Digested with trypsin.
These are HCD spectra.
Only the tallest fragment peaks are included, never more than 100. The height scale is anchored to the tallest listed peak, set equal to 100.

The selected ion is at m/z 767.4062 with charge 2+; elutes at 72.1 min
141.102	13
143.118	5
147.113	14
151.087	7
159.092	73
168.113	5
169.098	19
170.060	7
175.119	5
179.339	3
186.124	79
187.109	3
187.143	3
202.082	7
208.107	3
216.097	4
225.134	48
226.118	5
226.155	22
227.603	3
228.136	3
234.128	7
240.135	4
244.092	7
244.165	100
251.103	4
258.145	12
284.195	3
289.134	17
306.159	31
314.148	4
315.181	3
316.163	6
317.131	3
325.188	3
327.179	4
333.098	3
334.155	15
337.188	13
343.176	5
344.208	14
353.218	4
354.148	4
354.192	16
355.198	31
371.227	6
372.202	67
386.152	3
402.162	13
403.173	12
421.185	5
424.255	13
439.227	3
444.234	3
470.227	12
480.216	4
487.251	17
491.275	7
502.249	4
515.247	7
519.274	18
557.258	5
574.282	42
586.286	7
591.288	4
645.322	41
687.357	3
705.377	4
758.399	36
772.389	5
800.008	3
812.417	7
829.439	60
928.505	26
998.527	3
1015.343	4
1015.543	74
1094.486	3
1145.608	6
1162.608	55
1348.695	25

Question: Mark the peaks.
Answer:
ion	m/z
y1	147.113
immonium W	159.092
b2-H2O	168.113
b2-NH3	169.098
b2	186.124
SV internal	187.109
SN internal	202.082
NE-CO internal	216.097
y2-H2O	226.155
SVA-H2O internal	240.135
NE internal	244.092
y2	244.165
SVA internal	258.145
VAL internal	284.195
WF-CO internal	306.159
KW internal	315.181
WF internal	334.155
a3	344.208
b3-H2O	354.192
y3-H2O	355.198
SVAL internal	371.227
b3	372.202
ASNE internal	402.162
WFS internal	421.185
y4-NH3	470.227
y4	487.251
a4	491.275
b4-NH3	502.249
b4	519.274
y5-NH3	557.258
y5	574.282
y6	645.322
b6-H2O	687.357
b6	705.377
y7	758.399
y8-NH3	812.417
y8	829.439
y9	928.505
y10-NH3	998.527
y10	1015.543
y11	1162.608
y12	1348.695

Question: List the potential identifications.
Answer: GKWFSVALASNEPK
Estimated confidence: 99%

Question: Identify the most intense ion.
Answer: m/z 244.165 represents y2, namely the last 2 residues (PK), charge 1+.